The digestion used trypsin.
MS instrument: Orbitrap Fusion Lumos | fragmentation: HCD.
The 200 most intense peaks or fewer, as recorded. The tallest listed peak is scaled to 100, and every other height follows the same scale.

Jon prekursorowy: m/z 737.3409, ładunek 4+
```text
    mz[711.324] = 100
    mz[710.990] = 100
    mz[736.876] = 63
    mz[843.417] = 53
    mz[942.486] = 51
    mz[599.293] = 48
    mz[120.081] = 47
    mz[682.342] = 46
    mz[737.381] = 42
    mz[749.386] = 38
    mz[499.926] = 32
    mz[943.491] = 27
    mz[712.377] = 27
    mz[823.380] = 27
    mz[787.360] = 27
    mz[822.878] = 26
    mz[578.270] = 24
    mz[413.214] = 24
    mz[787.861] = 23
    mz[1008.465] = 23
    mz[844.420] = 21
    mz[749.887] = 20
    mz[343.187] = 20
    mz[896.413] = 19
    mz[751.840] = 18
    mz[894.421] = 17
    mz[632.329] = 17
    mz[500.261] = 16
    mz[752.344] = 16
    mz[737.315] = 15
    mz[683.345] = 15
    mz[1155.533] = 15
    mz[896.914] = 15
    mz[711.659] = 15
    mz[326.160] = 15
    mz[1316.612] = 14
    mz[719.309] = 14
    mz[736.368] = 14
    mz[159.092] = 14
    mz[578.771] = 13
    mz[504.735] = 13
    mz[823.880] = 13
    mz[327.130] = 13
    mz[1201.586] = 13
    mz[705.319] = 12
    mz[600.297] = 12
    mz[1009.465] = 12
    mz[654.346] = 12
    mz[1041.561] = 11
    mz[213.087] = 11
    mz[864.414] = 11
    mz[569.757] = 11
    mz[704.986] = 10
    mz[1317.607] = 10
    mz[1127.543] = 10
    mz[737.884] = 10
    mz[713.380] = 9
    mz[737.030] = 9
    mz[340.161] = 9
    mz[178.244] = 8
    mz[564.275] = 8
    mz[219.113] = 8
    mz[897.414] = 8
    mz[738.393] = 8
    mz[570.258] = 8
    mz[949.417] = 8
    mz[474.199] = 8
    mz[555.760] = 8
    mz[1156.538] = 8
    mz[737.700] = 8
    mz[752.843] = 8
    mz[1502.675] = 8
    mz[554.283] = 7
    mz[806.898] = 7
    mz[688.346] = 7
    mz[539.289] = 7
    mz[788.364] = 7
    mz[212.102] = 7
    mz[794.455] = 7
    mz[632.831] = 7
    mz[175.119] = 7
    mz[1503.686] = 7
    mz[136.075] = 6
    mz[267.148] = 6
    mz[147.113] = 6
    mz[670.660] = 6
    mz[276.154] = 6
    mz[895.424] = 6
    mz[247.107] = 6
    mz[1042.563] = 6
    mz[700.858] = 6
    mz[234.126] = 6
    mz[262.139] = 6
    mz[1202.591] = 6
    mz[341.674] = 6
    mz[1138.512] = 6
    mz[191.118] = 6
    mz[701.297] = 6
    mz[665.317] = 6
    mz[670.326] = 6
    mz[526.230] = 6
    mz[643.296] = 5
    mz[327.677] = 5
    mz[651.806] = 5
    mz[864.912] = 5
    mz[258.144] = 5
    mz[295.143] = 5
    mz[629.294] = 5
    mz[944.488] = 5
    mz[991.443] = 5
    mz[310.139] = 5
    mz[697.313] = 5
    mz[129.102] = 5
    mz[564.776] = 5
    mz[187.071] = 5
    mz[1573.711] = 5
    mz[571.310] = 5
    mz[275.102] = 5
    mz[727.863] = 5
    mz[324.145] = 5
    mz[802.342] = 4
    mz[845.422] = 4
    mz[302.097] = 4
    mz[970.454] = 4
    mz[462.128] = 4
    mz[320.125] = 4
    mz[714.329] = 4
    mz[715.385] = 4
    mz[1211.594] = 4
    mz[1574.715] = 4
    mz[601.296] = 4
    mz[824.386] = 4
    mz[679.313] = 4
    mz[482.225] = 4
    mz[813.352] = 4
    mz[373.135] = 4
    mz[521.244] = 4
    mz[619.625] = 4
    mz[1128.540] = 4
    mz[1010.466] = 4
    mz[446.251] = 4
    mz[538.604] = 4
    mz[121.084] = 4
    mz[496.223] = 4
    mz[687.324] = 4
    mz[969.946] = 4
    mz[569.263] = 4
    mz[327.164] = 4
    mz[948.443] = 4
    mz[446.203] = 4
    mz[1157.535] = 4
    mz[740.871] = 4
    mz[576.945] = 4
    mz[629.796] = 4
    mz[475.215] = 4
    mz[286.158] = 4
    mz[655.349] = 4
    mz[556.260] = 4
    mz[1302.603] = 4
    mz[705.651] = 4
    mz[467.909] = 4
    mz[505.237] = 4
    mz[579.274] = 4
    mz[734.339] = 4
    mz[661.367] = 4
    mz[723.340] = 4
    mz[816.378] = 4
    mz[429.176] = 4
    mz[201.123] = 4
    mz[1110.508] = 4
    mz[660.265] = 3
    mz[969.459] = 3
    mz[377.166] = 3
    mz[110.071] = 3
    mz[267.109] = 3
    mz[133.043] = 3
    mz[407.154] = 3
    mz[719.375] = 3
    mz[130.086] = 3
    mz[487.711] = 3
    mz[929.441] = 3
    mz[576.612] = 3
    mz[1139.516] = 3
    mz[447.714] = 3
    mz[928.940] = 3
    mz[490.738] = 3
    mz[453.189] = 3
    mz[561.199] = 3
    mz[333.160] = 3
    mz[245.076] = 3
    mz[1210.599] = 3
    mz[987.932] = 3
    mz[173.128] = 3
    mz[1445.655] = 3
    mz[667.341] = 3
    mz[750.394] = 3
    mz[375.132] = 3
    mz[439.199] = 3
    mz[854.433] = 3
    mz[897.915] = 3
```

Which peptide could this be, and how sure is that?
#1 WRPNQPDNFFAAGEDC[Carbamidomethyl]VVMIWHEK (99%)

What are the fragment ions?
y(6) at 843.417; y(7) at 942.486; y(4) at 599.293; Imm-F at 120.081; b(5) at 682.342; y(7) iso1 at 943.491; y(5) at 712.377; y(14)++ iso1 at 823.380; y(13)++ at 787.360; y(14)++ at 822.878; b(9)++ at 578.270; y(3) at 413.214; y(13)++ iso1 at 787.861; b(8) at 1008.465; y(6) iso1 at 844.420; b(2) at 343.187; y(15)++ at 896.413; y(12)++ at 751.840; b(7) at 894.421; y(12)++ iso1 at 752.344; b(5) iso1 at 683.345; b(9) at 1155.533; y(15)++ iso1 at 896.914; b(2)-NH3 at 326.160; y(10) at 1316.612; Imm-W at 159.092; b(9)++ iso1 at 578.771; b(8)++ at 504.735; y(14)++ iso2 at 823.880; int PDN at 327.130; y(9) at 1201.586; y(4) iso1 at 600.297; b(8) iso1 at 1009.465; a(5) at 654.346; y(8) at 1041.561; int PD at 213.087; b(9)-NH3++ at 569.757; y(10) iso1 at 1317.607; a(9) at 1127.543; y(5) iso1 at 713.380; int PNQ at 340.161; int FA at 219.113; y(15)++ iso2 at 897.414; b(9)-NH3++ iso1 at 570.258; int PDNF at 474.199; b(9) iso1 at 1156.538; y(12)++ iso2 at 752.843; y(12) at 1502.675; b(4) at 554.283; y(13)++ iso2 at 788.364; int PN at 212.102; y(12) iso1 at 1503.686; int FF-CO at 267.148; y(1) at 147.113; y(2) at 276.154; b(7) iso1 at 895.424; y(8) iso1 at 1042.563; y(9) iso1 at 1202.591; b(5)++ at 341.674; b(9)-NH3 at 1138.512; int FA-CO at 191.118; b(5)-NH3 at 665.317; b(10)-NH3++ at 643.296; b(10)++ at 651.806; y(2)-H2O at 258.144; int FF at 295.143; y(7) iso2 at 944.488; b(8)-NH3 at 991.443; y(1)-H2O at 129.102; int GE at 187.071; y(13) at 1573.711; int WH at 324.145; y(6) iso2 at 845.422; int GED at 302.097; y(16)++ iso1 at 970.454; int GEDC[Carbamidomethyl] at 462.128; b(12)-NH3++ at 714.329; y(13) iso1 at 1574.715; y(4) iso2 at 601.296; y(14)++ iso3 at 824.386; int AGED at 373.135; a(9) iso1 at 1128.540; b(8) iso2 at 1010.466; Imm-F iso1 at 121.084; b(8)-NH3++ at 496.223; b(11)++ at 687.324; y(16)++ at 969.946; b(9)-H2O++ at 569.263; b(2)-NH3 iso1 at 327.164; b(9) iso2 at 1157.535; a(5) iso1 at 655.349; b(10) at 1302.603; b(8)++ iso1 at 505.237; b(9)++ iso2 at 579.274; Imm-H at 110.071; int HE at 267.109; Imm-C(cam) at 133.043; y(1)-NH3 at 130.086; b(9)-NH3 iso1 at 1139.516; b(7)++ at 447.714; int WHE at 453.189; b(5)-NH3++ at 333.160; int ED at 245.076; y(11) at 1445.655; int DC[Carbamidomethyl]V at 375.132; b(7)-NH3++ at 439.199; y(15)++ iso3 at 897.915

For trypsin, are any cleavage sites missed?
No missed sites.